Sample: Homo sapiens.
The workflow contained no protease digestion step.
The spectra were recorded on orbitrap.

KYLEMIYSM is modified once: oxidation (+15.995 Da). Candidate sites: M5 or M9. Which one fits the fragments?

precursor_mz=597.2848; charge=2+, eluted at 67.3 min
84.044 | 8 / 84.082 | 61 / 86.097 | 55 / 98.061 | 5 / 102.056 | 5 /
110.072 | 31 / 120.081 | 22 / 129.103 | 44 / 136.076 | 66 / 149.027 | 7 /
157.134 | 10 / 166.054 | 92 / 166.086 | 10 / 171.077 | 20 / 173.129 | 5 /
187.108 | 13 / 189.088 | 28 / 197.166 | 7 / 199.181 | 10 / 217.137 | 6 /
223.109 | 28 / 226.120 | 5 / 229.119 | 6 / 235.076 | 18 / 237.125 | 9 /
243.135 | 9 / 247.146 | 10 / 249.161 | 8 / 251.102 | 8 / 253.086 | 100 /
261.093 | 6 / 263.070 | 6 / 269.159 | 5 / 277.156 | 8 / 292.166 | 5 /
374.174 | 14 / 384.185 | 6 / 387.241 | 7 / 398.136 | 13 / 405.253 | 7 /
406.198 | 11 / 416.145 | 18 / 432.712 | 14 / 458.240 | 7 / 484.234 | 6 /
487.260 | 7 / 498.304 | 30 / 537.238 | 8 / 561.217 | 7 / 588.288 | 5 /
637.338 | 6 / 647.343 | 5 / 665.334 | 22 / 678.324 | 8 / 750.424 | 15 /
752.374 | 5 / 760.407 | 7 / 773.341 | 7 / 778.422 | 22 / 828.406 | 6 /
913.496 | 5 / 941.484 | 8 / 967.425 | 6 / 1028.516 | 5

The ion evidence from y(1) at 166.054, y(2) at 253.086 and b(5) at 665.334 matches a modified M9 and not a modification on M5. The site turns out to be M9: KYLEMIYSM(ox).

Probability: 99%
Peak identities: E-H2O immonium = 84.044, K-NH3 immonium = 84.082, L/I immonium = 86.097, E immonium = 102.056, Y immonium = 136.076, y(1) = 166.054, y(2)-CH4SO = 189.088, YS-CO internal = 223.109, y(2)-H2O = 235.076, LE internal = 243.135, YL-CO internal = 249.161, YS internal = 251.102, y(2) = 253.086, EM internal = 261.093, YL internal = 277.156, b(2) = 292.166, LEM internal = 374.174, b(3)-H2O = 387.241, y(3)-H2O = 398.136, b(3) = 405.253, YLE internal = 406.198, y(3) = 416.145, LEMI internal = 487.260, YLEM internal = 537.238, a(5) = 637.338, b(5) = 665.334, a(6) = 750.424, b(6)-H2O = 760.407, b(6) = 778.422, b(7) = 941.484, b(8) = 1028.516